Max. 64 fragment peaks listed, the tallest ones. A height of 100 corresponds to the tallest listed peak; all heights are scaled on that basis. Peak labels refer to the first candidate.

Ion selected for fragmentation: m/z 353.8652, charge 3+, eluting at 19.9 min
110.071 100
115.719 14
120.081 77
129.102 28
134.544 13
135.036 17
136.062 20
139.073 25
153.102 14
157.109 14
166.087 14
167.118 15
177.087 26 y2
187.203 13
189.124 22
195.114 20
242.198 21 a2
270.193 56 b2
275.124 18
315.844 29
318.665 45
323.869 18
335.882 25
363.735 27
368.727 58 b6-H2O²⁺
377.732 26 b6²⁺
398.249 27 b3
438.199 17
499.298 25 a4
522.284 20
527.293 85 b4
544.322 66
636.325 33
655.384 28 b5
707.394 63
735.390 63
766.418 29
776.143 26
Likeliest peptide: RLQEKVESA
Chance of being right: 0.99
Modifications: none
Molecular formula: C44H78N14O16
Theoretical neutral mass: 1058.5720 Da
Mass error: +1.6 ppm
Explained intensity: 29%
Backbone bonds with an ion: 6 of 8
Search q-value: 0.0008
Measured neutral mass: 1058.574 Da
Residues the ladder does not order: R1-L2, S8-A9

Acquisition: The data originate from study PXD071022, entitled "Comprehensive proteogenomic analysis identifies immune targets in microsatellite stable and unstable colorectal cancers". In terms of species, the sample is from Homo sapiens. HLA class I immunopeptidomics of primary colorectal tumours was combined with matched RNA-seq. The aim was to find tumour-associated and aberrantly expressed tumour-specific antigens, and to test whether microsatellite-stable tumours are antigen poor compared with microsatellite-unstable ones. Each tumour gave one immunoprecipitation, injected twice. The sample: material: primary tumor tissue (rectum); clinical group: rectum adenocarcinoma; extract: HLA class I peptides (W6/32 immunoprecipitation). Undigested sample; no protease applied. Data acquired on Orbitrap Ascend.